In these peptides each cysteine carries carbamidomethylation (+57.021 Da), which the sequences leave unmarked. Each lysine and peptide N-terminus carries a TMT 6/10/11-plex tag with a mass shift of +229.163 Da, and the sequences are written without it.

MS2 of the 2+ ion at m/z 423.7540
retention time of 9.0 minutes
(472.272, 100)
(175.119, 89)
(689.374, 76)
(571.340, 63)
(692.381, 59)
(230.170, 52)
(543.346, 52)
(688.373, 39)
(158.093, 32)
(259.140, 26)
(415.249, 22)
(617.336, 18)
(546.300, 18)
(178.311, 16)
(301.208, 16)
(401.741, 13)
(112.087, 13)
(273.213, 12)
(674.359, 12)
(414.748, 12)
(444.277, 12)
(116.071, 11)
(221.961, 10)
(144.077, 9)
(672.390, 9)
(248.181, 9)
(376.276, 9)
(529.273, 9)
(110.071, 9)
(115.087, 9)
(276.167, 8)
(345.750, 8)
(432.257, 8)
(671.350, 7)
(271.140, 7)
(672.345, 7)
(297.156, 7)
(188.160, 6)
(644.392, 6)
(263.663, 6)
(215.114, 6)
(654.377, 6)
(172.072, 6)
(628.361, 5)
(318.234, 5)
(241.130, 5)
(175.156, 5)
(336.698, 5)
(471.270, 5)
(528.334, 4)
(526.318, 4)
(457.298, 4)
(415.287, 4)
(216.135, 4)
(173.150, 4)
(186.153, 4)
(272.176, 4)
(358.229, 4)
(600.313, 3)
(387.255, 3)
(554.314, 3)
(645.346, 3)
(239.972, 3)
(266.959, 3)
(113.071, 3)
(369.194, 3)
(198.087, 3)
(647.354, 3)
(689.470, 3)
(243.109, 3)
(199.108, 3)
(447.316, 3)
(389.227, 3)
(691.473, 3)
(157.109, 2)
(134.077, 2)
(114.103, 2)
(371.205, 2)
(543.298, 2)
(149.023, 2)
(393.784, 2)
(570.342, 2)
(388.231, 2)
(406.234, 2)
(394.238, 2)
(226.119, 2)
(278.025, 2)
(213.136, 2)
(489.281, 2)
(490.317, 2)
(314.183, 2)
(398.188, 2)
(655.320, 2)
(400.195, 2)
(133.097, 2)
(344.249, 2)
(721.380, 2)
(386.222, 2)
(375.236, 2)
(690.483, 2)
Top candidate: AGGGVTR (99%)
Error: +1.5 ppm; Explained intensity: 55%; Bonds covered: 6 of 6; Neutral mass: 845.493 Da; Cleavage: one end was not made by the enzyme; Order not fixed by the main ion series: none
What each peak is:
mz,ion
112.087,imm(R-NH3)
157.109,y1-H2O
158.093,y1-NH3
172.072,int GGG
175.119,y1
230.170,cleaved tag
259.140,y2-NH3
271.140,int GGGV
273.213,a1
276.167,y2
301.208,b1
358.229,b2
375.236,y3
387.255,a3
414.748,p-H2O 2+
415.249,b3
432.257,y4
444.277,a4
471.270,y5-H2O
472.272,b4
489.281,y5
529.273,y6-NH3
543.346,a5
546.300,y6
571.340,b5
644.392,a6
654.377,b6-H2O
672.390,b6

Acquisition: In terms of species, the sample is from Arabidopsis thaliana. Conditions of this sample: strain: Col-4; material: seedlings; genotype: wild type; medium: half-strength Murashige and Skoog, 1% sucrose, agar; fraction: 5. The protease used was trypsin. Instrument used: Orbitrap Fusion Lumos. Fragmentation used: HCD.